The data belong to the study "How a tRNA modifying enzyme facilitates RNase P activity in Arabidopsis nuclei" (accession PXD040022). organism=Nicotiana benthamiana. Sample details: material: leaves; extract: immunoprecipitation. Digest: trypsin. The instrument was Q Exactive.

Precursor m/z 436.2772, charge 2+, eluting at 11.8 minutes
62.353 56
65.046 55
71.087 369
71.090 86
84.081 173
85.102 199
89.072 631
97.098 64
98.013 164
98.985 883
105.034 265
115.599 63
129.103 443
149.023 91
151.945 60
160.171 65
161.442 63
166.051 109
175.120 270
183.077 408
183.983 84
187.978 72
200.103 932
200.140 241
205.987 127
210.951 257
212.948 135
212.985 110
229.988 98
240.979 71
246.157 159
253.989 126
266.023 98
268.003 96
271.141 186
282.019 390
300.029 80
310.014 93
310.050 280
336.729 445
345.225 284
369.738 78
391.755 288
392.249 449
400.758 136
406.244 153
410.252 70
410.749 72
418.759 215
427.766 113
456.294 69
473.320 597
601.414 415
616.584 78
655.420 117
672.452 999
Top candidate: AQAKKVAR (confidence 99%)
Formula: C37H70N14O10 | Precursor mass error: -0.1 ppm | Stretches of unproven order: none
Peaks accounted for: 175.12 -> y1+ +R, 246.16 -> y2+ +A, 345.23 -> y3+ +V, 473.32 -> y4+ +K, 601.41 -> y5+ +K, 672.45 -> y6+ +A, 336.73 -> y6++, 400.76 -> y7++ +Q, 200.10 -> b2+ +AQ, 271.14 -> b3+ +A, 456.29 -> y4-NH3+, 655.42 -> y6-NH3+, 392.25 -> y7-NH3++, 183.08 -> b2-NH3+, 427.77 -> precursor-NH3++, 200.14 -> int. AK, 84.08 -> Imm-K-NH3